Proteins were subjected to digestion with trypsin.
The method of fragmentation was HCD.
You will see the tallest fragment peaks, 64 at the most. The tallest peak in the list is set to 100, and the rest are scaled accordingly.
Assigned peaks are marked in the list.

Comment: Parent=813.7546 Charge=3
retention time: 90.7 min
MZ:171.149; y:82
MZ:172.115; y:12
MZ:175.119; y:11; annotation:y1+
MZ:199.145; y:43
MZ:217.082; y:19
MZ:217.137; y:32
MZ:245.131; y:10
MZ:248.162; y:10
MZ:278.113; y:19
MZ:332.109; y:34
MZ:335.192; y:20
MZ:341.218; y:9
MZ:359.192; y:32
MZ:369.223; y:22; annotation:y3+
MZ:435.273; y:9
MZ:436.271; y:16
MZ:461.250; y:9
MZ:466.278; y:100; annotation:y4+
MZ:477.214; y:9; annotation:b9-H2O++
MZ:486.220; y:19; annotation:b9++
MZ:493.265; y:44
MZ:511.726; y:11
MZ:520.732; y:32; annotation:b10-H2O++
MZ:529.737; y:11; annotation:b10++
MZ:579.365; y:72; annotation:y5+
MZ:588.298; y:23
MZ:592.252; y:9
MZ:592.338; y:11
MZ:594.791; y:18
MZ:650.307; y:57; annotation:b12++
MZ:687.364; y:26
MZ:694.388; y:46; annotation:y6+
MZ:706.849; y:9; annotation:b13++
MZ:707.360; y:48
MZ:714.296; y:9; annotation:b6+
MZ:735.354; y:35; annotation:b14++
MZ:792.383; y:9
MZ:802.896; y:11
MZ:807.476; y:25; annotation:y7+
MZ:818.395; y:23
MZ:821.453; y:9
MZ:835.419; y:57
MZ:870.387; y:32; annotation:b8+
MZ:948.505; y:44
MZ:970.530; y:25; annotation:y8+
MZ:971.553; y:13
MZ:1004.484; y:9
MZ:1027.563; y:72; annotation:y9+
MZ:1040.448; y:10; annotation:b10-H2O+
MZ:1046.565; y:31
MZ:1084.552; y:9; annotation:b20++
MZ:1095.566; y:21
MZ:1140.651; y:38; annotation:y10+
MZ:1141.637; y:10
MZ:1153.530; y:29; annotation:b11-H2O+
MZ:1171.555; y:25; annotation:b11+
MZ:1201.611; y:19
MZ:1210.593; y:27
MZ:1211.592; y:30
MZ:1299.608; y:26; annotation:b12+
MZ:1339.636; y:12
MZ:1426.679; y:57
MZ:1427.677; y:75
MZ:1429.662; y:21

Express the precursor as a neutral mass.
Multiplying (m/z − 1.00728) by 3 gives a neutral mass of 2438.242 Da.

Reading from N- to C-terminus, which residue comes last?
Arginine [R].

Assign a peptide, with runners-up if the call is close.
1) [Gln->pyro-Glu]-QHEAQHGVTSLQLGYIDLPPPR (0.99)

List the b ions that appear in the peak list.
b6, b8, b9, b10, b11, b12, b13, b14 and b20.

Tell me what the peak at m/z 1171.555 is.
mz=1171.555; ion=b11+; description=the first 11 residues (QHEAQHGVTSL), charge 1+